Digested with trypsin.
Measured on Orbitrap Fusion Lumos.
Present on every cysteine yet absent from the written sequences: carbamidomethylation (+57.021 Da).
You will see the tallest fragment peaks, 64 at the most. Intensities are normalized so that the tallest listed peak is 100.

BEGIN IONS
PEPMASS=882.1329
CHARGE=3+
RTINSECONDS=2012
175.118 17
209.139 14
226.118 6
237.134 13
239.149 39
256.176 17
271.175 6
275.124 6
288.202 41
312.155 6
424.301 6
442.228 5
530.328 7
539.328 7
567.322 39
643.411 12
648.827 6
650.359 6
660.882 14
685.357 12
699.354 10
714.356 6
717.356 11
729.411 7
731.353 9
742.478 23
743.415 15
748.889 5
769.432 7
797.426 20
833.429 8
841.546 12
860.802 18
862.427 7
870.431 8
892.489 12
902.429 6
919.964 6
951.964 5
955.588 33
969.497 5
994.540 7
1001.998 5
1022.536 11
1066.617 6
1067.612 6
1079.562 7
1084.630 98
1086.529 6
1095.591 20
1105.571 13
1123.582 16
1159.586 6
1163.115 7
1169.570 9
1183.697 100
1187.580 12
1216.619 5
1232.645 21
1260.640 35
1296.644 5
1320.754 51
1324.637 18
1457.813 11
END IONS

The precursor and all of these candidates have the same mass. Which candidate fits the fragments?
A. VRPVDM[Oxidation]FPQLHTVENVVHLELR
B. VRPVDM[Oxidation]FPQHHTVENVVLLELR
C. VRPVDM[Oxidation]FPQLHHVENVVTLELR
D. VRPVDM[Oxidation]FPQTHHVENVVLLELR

It's D: VRPVDM[Oxidation]FPQTHHVENVVLLELR. How many b and y ions match? 9 for A, 17 for B, 8 for C and 23 for D.

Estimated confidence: 0.99
Assignments: 175.118 is y1, 209.139 is HV-CO internal, 226.118 is PQ internal, 237.134 is HV internal, 239.149 is b2-NH3, 256.176 is b2, 271.175 is y2-NH3, 275.124 is HH internal, 288.202 is y2, 312.155 is PVD internal, 442.228 is VENV internal, 530.328 is y4, 539.328 is a5, 567.322 is b5, 643.411 is y5, 650.359 is b6-CH4SO, 660.882 is y11^2, 714.356 is b6, 729.411 is y12^2, 731.353 is b12^2, 742.478 is y6, 797.426 is b7-CH4SO, 841.546 is y7, 860.802 is precursor-CH4SO^3, 892.489 is y15^2, 902.429 is b15^2, 951.964 is b16^2, 955.588 is y8, 1022.536 is b9-CH4SO, 1066.617 is y9-H2O, 1067.612 is y9-NH3, 1084.630 is y9, 1086.529 is b9, 1105.571 is b19-H2O^2, 1123.582 is b10-CH4SO, 1159.586 is a10, 1169.570 is b10-H2O, 1183.697 is y10, 1187.580 is b10, 1260.640 is b11-CH4SO, 1296.644 is a11, 1320.754 is y11, 1324.637 is b11, 1457.813 is y12